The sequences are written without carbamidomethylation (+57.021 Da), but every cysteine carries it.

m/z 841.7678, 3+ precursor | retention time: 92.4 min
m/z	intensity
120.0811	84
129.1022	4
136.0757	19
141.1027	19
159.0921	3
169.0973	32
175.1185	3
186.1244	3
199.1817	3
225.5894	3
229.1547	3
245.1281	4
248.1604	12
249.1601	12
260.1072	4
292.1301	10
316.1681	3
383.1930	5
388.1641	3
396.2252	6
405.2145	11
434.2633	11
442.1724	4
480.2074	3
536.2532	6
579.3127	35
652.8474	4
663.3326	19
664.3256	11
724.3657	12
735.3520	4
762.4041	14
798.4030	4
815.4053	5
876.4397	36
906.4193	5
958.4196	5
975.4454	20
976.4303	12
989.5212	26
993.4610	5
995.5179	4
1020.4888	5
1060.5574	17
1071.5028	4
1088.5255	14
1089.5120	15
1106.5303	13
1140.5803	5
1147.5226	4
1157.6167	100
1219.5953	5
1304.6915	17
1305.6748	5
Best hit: LYQMQANGSLLFPAINVNDSVTK [0.99]
Molecular formula: C112H179N29O35S; Theoretical neutral mass: 2522.2839 Da; Mass error: -0.9 ppm; Explained intensity: 89%; Bond coverage: 16 of 22; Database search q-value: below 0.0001; Organism: Solanum lycopersicum
Fragment ions:
120.0811	84	immonium F
129.1022	4	y1-H2O
136.0757	19	immonium Y
141.1027	19	internal PA-CO
159.0921	3	unknown
169.0973	32	internal PA
175.1185	3	unknown
186.1244	3	unknown
199.1817	3	unknown
225.5894	3	unknown
229.1547	3	unknown
245.1281	4	internal FP
248.1604	12	y2
249.1601	12	a2
260.1072	4	internal QM
292.1301	10	internal YQ
316.1681	3	internal FPA
383.1930	5	unknown
388.1641	3	internal QMQ
396.2252	6	internal PAIN
405.2145	11	b3
434.2633	11	y4
442.1724	4	unknown
480.2074	3	unknown
536.2532	6	b4
579.3127	35	y11²⁺
652.8474	4	y12²⁺
663.3326	19	y6
664.3256	11	b5
724.3657	12	unknown
735.3520	4	b6
762.4041	14	y7
798.4030	4	unknown
815.4053	5	unknown
876.4397	36	y8
906.4193	5	b8
958.4196	5	unknown
975.4454	20	b9-H2O
976.4303	12	b9-NH3
989.5212	26	y9
993.4610	5	b9
995.5179	4	unknown
1020.4888	5	unknown
1060.5574	17	y10
1071.5028	4	unknown
1088.5255	14	b10-H2O
1089.5120	15	b10-NH3
1106.5303	13	b10
1140.5803	5	y11-NH3
1147.5226	4	unknown
1157.6167	100	y11
1219.5953	5	b11
1304.6915	17	y12
1305.6748	5	unknown

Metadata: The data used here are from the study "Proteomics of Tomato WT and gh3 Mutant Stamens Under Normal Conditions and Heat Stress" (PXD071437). The specimen is from Solanum lycopersicum. Conditions of this sample: strain: Micro-Tom; material: stamens from 10 mm floral buds. The peptides result from digestion with trypsin. Instrument used: Q Exactive.